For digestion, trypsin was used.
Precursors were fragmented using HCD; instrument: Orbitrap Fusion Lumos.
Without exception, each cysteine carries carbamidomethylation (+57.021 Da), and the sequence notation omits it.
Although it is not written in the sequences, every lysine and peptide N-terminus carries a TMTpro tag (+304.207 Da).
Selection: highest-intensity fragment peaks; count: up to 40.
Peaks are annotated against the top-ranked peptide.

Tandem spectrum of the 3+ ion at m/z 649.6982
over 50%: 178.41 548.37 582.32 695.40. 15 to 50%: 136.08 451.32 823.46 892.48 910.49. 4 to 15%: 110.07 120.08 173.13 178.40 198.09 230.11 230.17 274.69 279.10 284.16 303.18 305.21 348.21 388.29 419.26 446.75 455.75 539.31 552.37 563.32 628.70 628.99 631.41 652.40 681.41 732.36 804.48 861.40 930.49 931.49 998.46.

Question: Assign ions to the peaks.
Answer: 136.08 Y immonium | 230.11 TQ internal | 274.69 y2++ | 305.21 intact tag | 348.21 y3++ | 419.26 b1+ | 451.32 y1+ | 548.37 y2+ | 582.32 b2+ | 631.41 y3-CH4SO+ | 695.40 b3+ | 823.46 b4+ | 892.48 b5-H2O+ | 910.49 b5+

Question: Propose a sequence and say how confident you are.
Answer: NYIQSLTQM[Oxidation]PK (high, 99%)
Probable second peptide in the scan: DLSALM[Oxidation]HELSNDGAR/3 at m/z 650.33, with 303.18 y3+ | 732.36 y7+ | 804.48 b5+ | 861.40 y8+ | 998.46 y9+